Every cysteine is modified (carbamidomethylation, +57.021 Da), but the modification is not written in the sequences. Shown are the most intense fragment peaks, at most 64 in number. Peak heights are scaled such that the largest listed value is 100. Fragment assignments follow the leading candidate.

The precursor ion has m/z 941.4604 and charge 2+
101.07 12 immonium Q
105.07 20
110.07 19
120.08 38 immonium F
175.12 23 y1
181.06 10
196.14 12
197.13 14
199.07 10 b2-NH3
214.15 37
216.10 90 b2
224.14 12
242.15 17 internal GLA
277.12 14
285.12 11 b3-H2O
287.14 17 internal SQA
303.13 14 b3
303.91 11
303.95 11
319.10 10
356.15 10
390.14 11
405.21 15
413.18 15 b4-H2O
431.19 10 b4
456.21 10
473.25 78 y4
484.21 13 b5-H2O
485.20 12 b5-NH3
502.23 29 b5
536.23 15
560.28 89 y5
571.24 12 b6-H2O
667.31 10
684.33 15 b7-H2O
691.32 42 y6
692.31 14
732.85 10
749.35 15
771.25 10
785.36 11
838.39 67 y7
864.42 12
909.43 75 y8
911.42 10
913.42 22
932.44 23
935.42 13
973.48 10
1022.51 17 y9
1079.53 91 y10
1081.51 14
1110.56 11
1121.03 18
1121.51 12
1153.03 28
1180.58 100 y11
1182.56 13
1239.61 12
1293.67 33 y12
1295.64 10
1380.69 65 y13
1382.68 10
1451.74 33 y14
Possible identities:
* SQSQASLTGLAFMSPSNR	0.99
Formula: C78H128N24O28S
Calculated monoisotopic mass: 1880.9051 Da
Precursor error: +0.6 ppm
Explained intensity: 66%
Cleavages seen: 14 of 17

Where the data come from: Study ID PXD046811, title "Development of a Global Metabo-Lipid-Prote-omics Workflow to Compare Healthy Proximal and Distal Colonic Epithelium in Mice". In terms of species, the sample is from Mus musculus. Experimental condition: genotype: wild type; health: healthy. Proteolysis: trypsin. Fragmentation by HCD; spectra measured on Q Exactive HF-X.